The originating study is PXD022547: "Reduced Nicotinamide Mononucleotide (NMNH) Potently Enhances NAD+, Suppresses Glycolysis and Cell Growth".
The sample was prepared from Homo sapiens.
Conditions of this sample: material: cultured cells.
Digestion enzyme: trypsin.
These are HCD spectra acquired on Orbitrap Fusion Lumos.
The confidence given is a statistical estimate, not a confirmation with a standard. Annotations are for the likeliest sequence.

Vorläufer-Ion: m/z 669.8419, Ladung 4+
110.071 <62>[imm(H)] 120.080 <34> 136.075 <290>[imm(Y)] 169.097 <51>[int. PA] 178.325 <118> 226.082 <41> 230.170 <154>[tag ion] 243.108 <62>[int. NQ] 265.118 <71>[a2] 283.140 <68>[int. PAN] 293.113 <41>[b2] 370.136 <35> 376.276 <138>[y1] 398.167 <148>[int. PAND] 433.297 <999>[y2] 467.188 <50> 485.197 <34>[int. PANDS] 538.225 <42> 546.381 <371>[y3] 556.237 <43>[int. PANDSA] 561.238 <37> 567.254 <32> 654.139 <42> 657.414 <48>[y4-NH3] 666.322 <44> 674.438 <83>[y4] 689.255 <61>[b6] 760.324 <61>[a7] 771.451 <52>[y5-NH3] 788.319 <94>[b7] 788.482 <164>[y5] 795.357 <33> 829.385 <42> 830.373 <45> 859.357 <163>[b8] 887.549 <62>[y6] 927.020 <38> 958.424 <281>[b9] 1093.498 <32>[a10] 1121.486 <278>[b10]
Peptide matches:
- YESGDHVAVYPANDSALVNQLGK(+229.16)	high, 99%
Chemical formula: C115[13C]4H183N30[15N]O39 | Calculated mass: 2675.3394 Da | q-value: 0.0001 | Species: Homo sapiens